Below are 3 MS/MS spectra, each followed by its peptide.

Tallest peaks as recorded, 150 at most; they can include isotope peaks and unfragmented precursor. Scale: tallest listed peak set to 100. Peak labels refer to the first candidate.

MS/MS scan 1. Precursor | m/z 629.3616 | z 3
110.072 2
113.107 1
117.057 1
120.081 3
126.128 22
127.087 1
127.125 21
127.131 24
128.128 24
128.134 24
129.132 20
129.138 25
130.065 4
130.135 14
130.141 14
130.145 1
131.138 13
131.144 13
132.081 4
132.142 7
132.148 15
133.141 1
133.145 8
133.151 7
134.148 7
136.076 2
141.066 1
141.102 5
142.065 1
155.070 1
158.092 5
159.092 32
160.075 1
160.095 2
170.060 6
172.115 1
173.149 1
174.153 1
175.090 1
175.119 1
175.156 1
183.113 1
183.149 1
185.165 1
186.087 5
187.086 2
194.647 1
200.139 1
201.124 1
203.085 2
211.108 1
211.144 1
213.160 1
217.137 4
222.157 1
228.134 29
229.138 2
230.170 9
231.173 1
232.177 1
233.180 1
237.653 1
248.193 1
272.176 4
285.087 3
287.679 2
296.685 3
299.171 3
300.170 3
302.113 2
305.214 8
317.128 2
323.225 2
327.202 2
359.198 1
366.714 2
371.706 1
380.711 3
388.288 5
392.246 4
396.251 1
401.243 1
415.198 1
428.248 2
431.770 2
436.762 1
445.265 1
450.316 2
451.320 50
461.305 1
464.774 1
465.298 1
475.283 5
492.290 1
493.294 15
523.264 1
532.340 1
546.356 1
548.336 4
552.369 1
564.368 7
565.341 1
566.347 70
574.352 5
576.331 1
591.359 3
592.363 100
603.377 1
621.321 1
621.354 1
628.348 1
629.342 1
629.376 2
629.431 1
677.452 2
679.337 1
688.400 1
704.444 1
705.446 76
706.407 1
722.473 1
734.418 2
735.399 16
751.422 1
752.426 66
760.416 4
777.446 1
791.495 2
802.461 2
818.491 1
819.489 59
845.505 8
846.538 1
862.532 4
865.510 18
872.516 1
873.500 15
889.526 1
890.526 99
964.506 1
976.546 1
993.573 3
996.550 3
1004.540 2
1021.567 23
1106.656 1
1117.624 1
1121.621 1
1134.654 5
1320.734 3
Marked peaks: [(451.320, "y1 +K[+304.2071]"), (566.347, "y2 +D"), (752.426, "y3 +W"), (865.510, "y4 +L"), (996.550, "y5 +M"), (392.246, "b1 +[+304.2071]-S"), (493.294, "b2 +T"), (592.363, "b3 +V"), (705.446, "b4 +I"), (819.489, "b5 +N"), (890.526, "b6 +A"), (1021.567, "b7 +M"), (1134.654, "b8 +L"), (1320.734, "b9 +W"), (548.336, "y2-H2O"), (734.418, "y3-H2O"), (735.399, "y3-NH3"), (475.283, "b2-H2O"), (574.352, "b3-H2O"), (802.461, "b5-NH3"), (872.516, "b6-H2O"), (873.500, "b6-NH3"), (1004.540, "b7-NH3"), (1117.624, "b8-NH3"), (465.298, "a2"), (564.368, "a3"), (677.452, "a4"), (791.495, "a5"), (862.532, "a6"), (993.573, "a7"), (1106.656, "a8"), (158.092, "internal NA-CO"), (175.090, "internal AM-CO"), (183.113, "internal TV-H2O"), (185.165, "internal VI-CO"), (186.087, "internal NA"), (200.139, "internal IN-CO"), (201.124, "internal TV"), (203.085, "internal AM"), (213.160, "internal VI"), (228.134, "internal IN"), (272.176, "internal LW-CO"), (299.171, "internal INA"), (300.170, "internal LW"), (302.113, "internal WD"), (317.128, "internal NAM"), (327.202, "internal VIN"), (415.198, "internal LWD"), (428.248, "internal TVIN"), (159.092, "imm. W"), (305.214, "whole tag"), (126.128, "reporter ion"), (127.125, "reporter ion"), (127.131, "reporter ion"), (128.128, "reporter ion"), (128.134, "reporter ion"), (129.132, "reporter ion"), (129.138, "reporter ion"), (130.135, "reporter ion"), (130.141, "reporter ion"), (130.145, "reporter ion"), (131.138, "reporter ion"), (131.144, "reporter ion"), (132.142, "reporter ion"), (132.148, "reporter ion"), (133.141, "reporter ion"), (133.145, "reporter ion"), (133.151, "reporter ion"), (134.148, "reporter ion"), (160.095, "imm. W isotope"), (229.138, "internal IN isotope")]
Proposed sequence: [+304.2071]-STVINAMLWDK[+304.2071] [confident]
Mods: a TMTpro tag on the N-terminus and a TMTpro tag on K11 | Precursor error: +0.1 ppm | Share of listed intensity explained: 89% | Protein match: Mitofusin-2 (MFN2, A0A9F2RA31) | Protein positions: 110-120

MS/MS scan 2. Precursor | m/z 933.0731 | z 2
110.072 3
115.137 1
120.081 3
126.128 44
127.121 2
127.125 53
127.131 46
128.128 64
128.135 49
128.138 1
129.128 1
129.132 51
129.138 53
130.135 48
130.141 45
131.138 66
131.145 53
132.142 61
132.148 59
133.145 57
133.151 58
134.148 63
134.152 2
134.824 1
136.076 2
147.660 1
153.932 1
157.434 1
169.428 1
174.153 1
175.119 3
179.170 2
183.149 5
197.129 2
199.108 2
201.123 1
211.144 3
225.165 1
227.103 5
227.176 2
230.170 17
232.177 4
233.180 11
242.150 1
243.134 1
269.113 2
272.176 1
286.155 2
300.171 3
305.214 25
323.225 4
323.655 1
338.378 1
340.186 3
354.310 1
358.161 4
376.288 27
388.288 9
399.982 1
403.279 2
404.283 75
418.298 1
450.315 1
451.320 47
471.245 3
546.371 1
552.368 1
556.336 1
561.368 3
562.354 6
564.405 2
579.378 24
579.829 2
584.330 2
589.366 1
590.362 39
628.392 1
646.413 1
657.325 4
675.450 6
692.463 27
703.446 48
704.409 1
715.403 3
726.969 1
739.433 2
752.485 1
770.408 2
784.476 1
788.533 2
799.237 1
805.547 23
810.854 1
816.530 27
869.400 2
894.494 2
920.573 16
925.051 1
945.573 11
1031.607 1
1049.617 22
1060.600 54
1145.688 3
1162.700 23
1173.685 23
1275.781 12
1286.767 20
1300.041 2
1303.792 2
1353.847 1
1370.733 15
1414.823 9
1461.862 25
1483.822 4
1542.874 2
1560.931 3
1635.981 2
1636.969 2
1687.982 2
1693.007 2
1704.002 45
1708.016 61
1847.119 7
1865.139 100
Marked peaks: [(451.320, "y1 +K[+304.2071]"), (579.378, "y2 +Q"), (692.463, "y3 +L"), (805.547, "y4 +I"), (920.573, "y5 +D"), (1049.617, "y6 +E"), (1162.700, "y7 +I"), (1275.781, "y8 +L"), (1461.862, "y9 +W"), (404.283, "b1 +[+304.2071]-V"), (590.362, "b2 +W"), (703.446, "b3 +L"), (816.530, "b4 +I"), (945.573, "b5 +E"), (1060.600, "b6 +D"), (1173.685, "b7 +I"), (1286.767, "b8 +L"), (1414.823, "b9 +Q"), (561.368, "y2-H2O"), (562.354, "y2-NH3"), (1031.607, "y6-H2O"), (376.288, "a1"), (675.450, "a3"), (788.533, "a4"), (1145.688, "a7"), (1865.139, "prec"), (227.176, "internal LI"), (242.150, "internal LQ"), (243.134, "internal IE"), (272.176, "internal WL-CO"), (300.171, "internal WL"), (358.161, "internal IED"), (471.245, "internal LIED"), (305.214, "whole tag"), (126.128, "reporter ion"), (127.121, "reporter ion"), (127.125, "reporter ion"), (127.131, "reporter ion"), (128.128, "reporter ion"), (128.135, "reporter ion"), (128.138, "reporter ion"), (129.128, "reporter ion"), (129.132, "reporter ion"), (129.138, "reporter ion"), (130.135, "reporter ion"), (130.141, "reporter ion"), (131.138, "reporter ion"), (131.145, "reporter ion"), (132.142, "reporter ion"), (132.148, "reporter ion"), (133.145, "reporter ion"), (133.151, "reporter ion"), (134.148, "reporter ion"), (134.152, "reporter ion")]
Proposed sequence: [+304.2071]-VWLIEDILQK[+304.2071] [confident]
Mods: a TMTpro tag on the N-terminus and a TMTpro tag on K10 | Precursor error: -0.1 ppm | Share of listed intensity explained: 85% | Protein match: Pseudouridylate synthase 1 homolog (PUS1, A0A9F2PMQ9) | Protein positions: 128-137

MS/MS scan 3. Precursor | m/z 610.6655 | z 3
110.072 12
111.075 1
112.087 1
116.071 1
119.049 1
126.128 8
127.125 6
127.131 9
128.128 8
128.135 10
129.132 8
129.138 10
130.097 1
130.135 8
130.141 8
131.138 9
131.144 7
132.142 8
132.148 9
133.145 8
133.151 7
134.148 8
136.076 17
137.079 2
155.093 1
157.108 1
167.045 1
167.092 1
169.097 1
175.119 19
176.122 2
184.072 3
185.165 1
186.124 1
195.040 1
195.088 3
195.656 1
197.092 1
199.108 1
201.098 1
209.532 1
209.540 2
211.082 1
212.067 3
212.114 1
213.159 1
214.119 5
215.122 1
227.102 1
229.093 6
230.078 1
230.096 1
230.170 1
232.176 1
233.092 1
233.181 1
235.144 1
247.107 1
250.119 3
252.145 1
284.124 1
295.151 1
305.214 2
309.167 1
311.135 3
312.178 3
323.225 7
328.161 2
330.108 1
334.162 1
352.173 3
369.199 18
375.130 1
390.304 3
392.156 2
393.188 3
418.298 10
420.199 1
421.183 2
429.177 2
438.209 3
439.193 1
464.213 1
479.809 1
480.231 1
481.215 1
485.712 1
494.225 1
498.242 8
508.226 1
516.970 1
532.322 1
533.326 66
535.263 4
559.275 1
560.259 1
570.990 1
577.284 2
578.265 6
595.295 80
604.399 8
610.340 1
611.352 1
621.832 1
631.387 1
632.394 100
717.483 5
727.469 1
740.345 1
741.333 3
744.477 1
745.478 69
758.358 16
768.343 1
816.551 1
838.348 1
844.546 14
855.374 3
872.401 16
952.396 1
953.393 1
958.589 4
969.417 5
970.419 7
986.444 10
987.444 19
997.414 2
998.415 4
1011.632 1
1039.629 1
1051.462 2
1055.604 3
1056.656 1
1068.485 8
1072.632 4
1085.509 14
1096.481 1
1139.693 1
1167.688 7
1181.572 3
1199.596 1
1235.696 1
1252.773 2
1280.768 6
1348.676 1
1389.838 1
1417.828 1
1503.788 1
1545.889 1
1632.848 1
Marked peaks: [(175.119, "y1 +R"), (312.178, "y2 +H"), (369.199, "y3 +G"), (498.242, "y4 +E"), (595.295, "y5 +P"), (758.358, "y6 +Y"), (872.401, "y7 +N"), (986.444, "y8 +N"), (1085.509, "y9 +V"), (418.298, "b1 +[+304.2071]-I"), (533.326, "b2 +D"), (632.394, "b3 +V"), (745.478, "b4 +I"), (844.546, "b5 +V"), (958.589, "b6 +N"), (1072.632, "b7 +N"), (1235.696, "b8 +Y"), (157.108, "y1-H2O"), (295.151, "y2-NH3"), (352.173, "y3-NH3"), (480.231, "y4-H2O"), (481.215, "y4-NH3"), (577.284, "y5-H2O"), (578.265, "y5-NH3"), (740.345, "y6-H2O"), (741.333, "y6-NH3"), (855.374, "y7-NH3"), (969.417, "y8-NH3"), (1068.485, "y9-NH3"), (1181.572, "y10-NH3"), (727.469, "b4-H2O"), (1055.604, "b7-NH3"), (390.304, "a1"), (604.399, "a3"), (717.483, "a4"), (816.551, "a5"), (167.092, "internal GH-CO"), (185.165, "internal VI-CO"), (186.124, "internal VN-CO"), (195.088, "internal GH"), (199.108, "internal PE-CO"), (201.098, "internal NN-CO"), (213.159, "internal VI"), (214.119, "internal VN"), (227.102, "internal PE"), (229.093, "internal NN"), (284.124, "internal PEG"), (328.161, "internal VNN"), (392.156, "internal NNY"), (421.183, "internal PEGH"), (110.072, "imm. H"), (112.087, "imm. R-NH3"), (136.076, "imm. Y"), (305.214, "whole tag"), (126.128, "reporter ion"), (127.125, "reporter ion"), (127.131, "reporter ion"), (128.128, "reporter ion"), (128.135, "reporter ion"), (129.132, "reporter ion"), (129.138, "reporter ion"), (130.135, "reporter ion"), (130.141, "reporter ion"), (131.138, "reporter ion"), (131.144, "reporter ion"), (132.142, "reporter ion"), (132.148, "reporter ion"), (133.145, "reporter ion"), (133.151, "reporter ion"), (134.148, "reporter ion"), (111.075, "imm. H isotope"), (137.079, "imm. Y isotope"), (176.122, "y1 isotope"), (215.122, "internal VN isotope"), (230.096, "internal NN isotope")]
Proposed sequence: [+304.2071]-IDVIVNNYPEGHR [confident]
Mods: a TMTpro tag on the N-terminus | Precursor error: -0.5 ppm | Share of listed intensity explained: 85% | Protein match: NADH dehydrogenase [ubiquinone] flavoprotein 2, mitochondrial isoform X1 (LOC103066080, A0A9F2WDI3) | Protein positions: 59-71

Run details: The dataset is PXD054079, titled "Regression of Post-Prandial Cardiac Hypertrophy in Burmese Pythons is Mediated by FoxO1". Origin (species): Python bivittatus. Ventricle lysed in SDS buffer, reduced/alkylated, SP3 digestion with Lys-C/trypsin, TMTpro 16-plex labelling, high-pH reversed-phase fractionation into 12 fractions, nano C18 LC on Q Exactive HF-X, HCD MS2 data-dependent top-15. The digestion used trypsin. The mass spectrometer used for acquisition was Q Exactive HF-X. The software merged each recognised isotope cluster into one peak at charge 1.